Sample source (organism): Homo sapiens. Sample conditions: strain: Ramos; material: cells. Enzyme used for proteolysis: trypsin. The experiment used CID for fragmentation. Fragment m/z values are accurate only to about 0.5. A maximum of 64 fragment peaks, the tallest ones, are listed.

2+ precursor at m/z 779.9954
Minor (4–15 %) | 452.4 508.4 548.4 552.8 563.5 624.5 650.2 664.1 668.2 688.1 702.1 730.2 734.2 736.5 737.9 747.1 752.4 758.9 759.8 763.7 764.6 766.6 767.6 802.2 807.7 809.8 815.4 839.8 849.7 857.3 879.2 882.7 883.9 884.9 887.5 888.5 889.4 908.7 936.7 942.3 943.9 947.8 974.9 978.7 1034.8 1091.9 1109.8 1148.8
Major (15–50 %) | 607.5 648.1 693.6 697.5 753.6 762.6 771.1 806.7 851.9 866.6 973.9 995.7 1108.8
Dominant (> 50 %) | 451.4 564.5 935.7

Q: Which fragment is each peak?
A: 451.4 (y1 +K(tmtpro)); 564.5 (y2 +L); 693.6 (y3 +E); 806.7 (y4 +L); 935.7 (y5 +E); 1034.8 (y6 +V); 1148.8 (y7 +N); 688.1 (y9++ +LL); 624.5 (b6); 753.6 (b7 +E); 866.6 (b8 +L); 995.7 (b9 +E); 1108.8 (b10 +L); 508.4 (b5-NH3); 607.5 (b6-NH3); 736.5 (b7-NH3); 978.7 (b9-NH3); 771.1 (precursor-H2O++); 452.4 (y1 isotope); 807.7 (y4 isotope); 936.7 (y5 isotope); 1109.8 (b10 isotope)

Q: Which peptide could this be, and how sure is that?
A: IALLNVELELK(tmtpro)
Estimated confidence: firm

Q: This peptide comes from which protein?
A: T-complex protein 1 subunit eta (CCT7, Q99832), residues 237 to 247.

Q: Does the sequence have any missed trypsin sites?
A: No missed sites.

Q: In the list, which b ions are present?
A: b6, b7, b8, b9 and b10.

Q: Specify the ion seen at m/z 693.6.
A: Identity of m/z 693.6: y3 - the last 3 residues (ELK), charge 1+.